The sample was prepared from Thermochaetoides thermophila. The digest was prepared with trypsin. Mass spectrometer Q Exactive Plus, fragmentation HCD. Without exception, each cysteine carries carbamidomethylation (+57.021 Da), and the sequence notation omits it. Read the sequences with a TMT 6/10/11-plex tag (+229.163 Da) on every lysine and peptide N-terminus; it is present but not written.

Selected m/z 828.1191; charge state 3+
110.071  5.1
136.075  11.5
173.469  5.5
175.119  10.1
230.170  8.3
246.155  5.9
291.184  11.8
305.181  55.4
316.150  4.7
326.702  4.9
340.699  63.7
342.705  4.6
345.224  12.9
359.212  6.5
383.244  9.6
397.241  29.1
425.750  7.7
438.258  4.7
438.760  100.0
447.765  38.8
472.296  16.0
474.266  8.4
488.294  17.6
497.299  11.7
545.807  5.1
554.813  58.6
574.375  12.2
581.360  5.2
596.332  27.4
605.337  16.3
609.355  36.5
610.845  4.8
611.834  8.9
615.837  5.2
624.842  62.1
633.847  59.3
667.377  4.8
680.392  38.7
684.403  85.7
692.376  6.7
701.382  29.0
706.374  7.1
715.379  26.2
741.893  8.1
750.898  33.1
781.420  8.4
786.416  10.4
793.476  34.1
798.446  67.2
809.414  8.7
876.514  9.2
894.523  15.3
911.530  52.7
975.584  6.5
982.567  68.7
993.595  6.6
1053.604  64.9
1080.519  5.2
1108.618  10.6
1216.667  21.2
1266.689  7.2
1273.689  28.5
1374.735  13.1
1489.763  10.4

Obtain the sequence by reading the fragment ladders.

Converting the precursor at m/z 828.1191 (3+) to neutral mass gives 2481.335 Da.

y ions, from the C-terminus, starting at water plus a proton (19.018):
y1 175.119: +156.101 = R
y2 246.155: +71.036 = A
y3 345.224: +99.069 = V
y4 474.266: +129.042 = E
y6 684.403: +210.137 = possibly L/I + P
y7 798.446: +114.043 = N
y8 911.530: +113.084 = L/I
y9 982.567: +71.037 = A
y10 1053.604: +71.037 = A
y11 1216.667: +163.063 = Y
y12 1273.689: +57.022 = G
y13 1374.735: +101.046 = T
y14 1489.763: +115.028 = D
Taking the last y ion from MH+ leaves 992.58 = an unresolved gap

From a start of one proton (1.007), the b ions read from the N-terminal end:
b1 359.212: +358.205 = E with the terminal +229.16
b2 472.296: +113.084 = L/I
b3 609.355: +137.059 = H
b4 680.392: +71.037 = A
b5 793.476: +113.084 = L/I
b6 894.523: +101.047 = T
b7 993.595: +99.072 = V
b8 1108.618: +115.023 = D
b10 1266.689: +158.071 = possibly A + S, or G + T

Together the steps give ELHALTVDTGYAALN(210.137 Da)EVAR, with each open stretch written as its mass. L is written for L/I.

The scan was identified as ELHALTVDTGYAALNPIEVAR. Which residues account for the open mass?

- PI: calculated 210.137, observed 210.137
The whole peptide comes to 2481.343 Da, against 2481.335 measured.

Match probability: 99%
Peaks accounted for:
175.119: y1
246.155: y2
345.224: y3
474.266: y4
684.403: y6
342.705: y6^2
798.446: y7
911.530: y8
982.567: y9
1053.604: y10
1216.667: y11
1273.689: y12
1374.735: y13
1489.763: y14
359.212: b1
472.296: b2
609.355: b3
305.181: b3^2
680.392: b4
340.699: b4^2
793.476: b5
397.241: b5^2
894.523: b6
447.765: b6^2
993.595: b7
497.299: b7^2
1108.618: b8
554.813: b8^2
605.337: b9^2
1266.689: b10
633.847: b10^2
715.379: b11^2
750.898: b12^2
786.416: b13^2
667.377: y6-NH3
781.420: y7-NH3
876.514: b6-H2O
438.760: b6-H2O^2
975.584: b7-H2O
488.294: b7-H2O^2
545.807: b8-H2O^2
596.332: b9-H2O^2
624.842: b10-H2O^2
706.374: b11-H2O^2
741.893: b12-H2O^2
581.360: a3
316.150: internal-TVD
110.071: immonium H
136.075: immonium Y
230.170: whole tag